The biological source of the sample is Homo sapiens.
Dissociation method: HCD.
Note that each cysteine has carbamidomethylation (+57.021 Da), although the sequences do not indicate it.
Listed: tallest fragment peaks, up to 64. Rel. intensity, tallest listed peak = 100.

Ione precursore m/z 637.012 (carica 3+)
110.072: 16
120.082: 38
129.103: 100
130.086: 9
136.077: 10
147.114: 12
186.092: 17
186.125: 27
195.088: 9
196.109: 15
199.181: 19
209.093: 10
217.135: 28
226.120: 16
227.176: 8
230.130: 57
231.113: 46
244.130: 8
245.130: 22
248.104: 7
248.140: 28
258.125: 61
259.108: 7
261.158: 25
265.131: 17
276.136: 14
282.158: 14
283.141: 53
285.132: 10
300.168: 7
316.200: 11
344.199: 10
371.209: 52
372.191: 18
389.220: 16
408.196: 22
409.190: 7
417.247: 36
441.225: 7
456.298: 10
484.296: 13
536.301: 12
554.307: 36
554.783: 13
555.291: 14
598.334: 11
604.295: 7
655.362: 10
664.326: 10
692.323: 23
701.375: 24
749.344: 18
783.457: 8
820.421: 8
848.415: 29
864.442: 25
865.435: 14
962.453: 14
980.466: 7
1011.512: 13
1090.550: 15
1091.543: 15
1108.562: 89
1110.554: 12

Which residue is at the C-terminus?
Lysine [K].

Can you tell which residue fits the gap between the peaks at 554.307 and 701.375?
That is a gap of 147.068, so it matches phenylalanine (F) (residue mass 147.068).

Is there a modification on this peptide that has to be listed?
No, nothing to report.

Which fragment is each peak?
y1 147.11
y2 261.16
y4 417.25
y5 554.31
y6 701.38
y7 864.44
y8 1011.51
y9 1108.56
y9^2 554.78
b2 276.14
b3 389.22
y1-H2O 129.10
y1-NH3 130.09
y2-NH3 244.13
y9-NH3 1091.54
b2-H2O 258.13
b2-NH3 259.11
b3-H2O 371.21
b3-NH3 372.19
b4-H2O 484.30
b5-H2O 598.33
b6-H2O 655.36
b7-H2O 783.46
a2 248.14
internal GK 186.13
internal HG 195.09
internal LI-CO 199.18
internal PF-CO 217.14
internal LI 227.18
internal PF 245.13
internal NGK 300.17
internal PFY 408.20
internal FHGV 441.23
internal PFYFH 692.32
internal PFYFHG 749.34
Imm-H 110.07
Imm-F 120.08
Imm-Y 136.08

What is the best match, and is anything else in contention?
{"QFLINGKPFYFHGVNK": "99%"}

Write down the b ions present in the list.
b2 and b3.

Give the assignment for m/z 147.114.
Peak at m/z 147.114, assigned y1: the last residue (K), charge 1+.

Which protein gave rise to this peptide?
Beta-glucuronidase (GUSB, P08236), residues 335 to 350.

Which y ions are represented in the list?
y1, y2, y4, y5, y6, y7, y8 and y9.